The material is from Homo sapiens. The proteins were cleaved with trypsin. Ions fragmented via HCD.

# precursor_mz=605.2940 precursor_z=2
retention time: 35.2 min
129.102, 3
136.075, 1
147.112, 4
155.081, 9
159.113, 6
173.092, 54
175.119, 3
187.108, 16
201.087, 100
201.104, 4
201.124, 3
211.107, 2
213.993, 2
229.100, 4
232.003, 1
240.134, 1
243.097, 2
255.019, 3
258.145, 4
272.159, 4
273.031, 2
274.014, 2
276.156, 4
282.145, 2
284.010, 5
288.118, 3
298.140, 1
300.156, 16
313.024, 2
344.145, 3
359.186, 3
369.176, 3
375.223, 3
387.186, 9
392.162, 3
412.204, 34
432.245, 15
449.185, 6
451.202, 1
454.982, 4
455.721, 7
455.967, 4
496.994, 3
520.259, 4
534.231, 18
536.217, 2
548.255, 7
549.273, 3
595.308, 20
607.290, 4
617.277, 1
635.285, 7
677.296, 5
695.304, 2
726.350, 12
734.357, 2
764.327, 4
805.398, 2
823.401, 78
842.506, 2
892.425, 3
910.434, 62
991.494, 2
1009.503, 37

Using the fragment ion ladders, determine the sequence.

For the precursor at m/z 605.2940 in charge state 2+, the neutral mass is 1208.573 Da.

y ions: C-terminus first, starting mass water plus a proton (19.018):
y1 147.112: +128.094 = K
y2 276.156: +129.044 = possibly E
y3 375.223: +99.067 = V
y4 432.245: +57.022 = G
y5 595.308: +163.063 = Y
y6 726.350: +131.042 = M
y7 823.401: +97.051 = P
y8 910.434: +87.033 = S
y9 1009.503: +99.069 = V
Step from the last y ion to MH+: 200.08 = possibly A + E (order not shown)

b series | from N-terminus | start H+ (1.007):
b2 201.087: +200.080 = possibly A + E (order not shown)
b3 300.156: +99.069 = V
b4 387.186: +87.030 = S

Partial sequence: [gap 200.080]VSPMYGV[gap 129.044]K.

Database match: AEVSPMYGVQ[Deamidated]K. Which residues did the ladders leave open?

200.080: AE, 200.080 by calculation
129.044: Q[Deamidated], 129.043 by calculation
Calculated mass 1208.575 Da; observed 1208.573 Da.

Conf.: 0.99
Ion assignments:
| m/z | ion |
|---|---|
| 147.11 | y1 |
| 276.16 | y2 |
| 375.22 | y3 |
| 432.25 | y4 |
| 595.31 | y5 |
| 726.35 | y6 |
| 823.40 | y7 |
| 412.20 | y7^2 |
| 910.43 | y8 |
| 455.72 | y8^2 |
| 1009.50 | y9 |
| 201.09 | b2 |
| 300.16 | b3 |
| 387.19 | b4 |
| 129.10 | y1-H2O |
| 258.15 | y2-H2O |
| 892.43 | y8-H2O |
| 991.49 | y9-H2O |
| 282.15 | b3-H2O |
| 369.18 | b4-H2O |
| 173.09 | a2 |
| 272.16 | a3 |
| 159.11 | VS-CO internal |
| 187.11 | VS internal |
| 201.10 | PM-CO internal |
| 229.10 | PM internal |
| 392.16 | PMY internal |
| 449.19 | PMYG internal |
| 451.20 | MYGV internal |
| 548.26 | PMYGV internal |
| 677.30 | PMYGVQ[Deamidated] internal |
| 136.08 | Imm-Y |